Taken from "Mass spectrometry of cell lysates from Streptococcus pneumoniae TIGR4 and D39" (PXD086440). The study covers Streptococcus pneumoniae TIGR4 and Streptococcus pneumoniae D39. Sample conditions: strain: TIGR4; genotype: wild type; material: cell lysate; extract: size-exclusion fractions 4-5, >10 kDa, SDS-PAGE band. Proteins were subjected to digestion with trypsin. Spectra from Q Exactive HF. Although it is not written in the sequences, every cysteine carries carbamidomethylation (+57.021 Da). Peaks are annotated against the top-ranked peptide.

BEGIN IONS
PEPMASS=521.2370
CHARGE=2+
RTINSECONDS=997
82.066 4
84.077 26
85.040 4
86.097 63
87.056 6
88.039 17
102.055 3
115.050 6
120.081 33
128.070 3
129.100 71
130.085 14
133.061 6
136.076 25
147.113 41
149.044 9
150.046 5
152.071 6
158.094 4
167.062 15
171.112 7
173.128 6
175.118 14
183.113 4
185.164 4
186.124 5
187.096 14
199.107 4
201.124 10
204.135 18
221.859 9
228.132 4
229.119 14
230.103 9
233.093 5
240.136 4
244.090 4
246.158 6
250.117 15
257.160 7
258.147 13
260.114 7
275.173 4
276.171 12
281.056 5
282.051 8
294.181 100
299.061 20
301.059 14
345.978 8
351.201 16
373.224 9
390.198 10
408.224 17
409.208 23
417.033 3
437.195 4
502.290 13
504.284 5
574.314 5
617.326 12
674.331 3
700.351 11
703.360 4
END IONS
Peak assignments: y1 +R = 175.118 | y4 +EVV = 502.290 | y5 +D = 617.326 | y1-NH3 = 158.094 | y2-NH3 = 257.160 | a1 = 87.056 | a2 = 250.117 | D immonium = 88.039 | E immonium = 102.055 | Y immonium = 136.076
Candidate peptides: {"NYM(+15.99)DEVVR": "90%"}
Chemical formula: C43H68N12O16S
Calculated mass: 1040.4597 Da
Error: -0.2 ppm
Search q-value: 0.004
Source protein: DNA polymerase I (polA, P59199)
Protein positions: 749-756
Measured neutral mass: 1040.459 Da
Residues the ladder does not order: N1-M3, E5-V7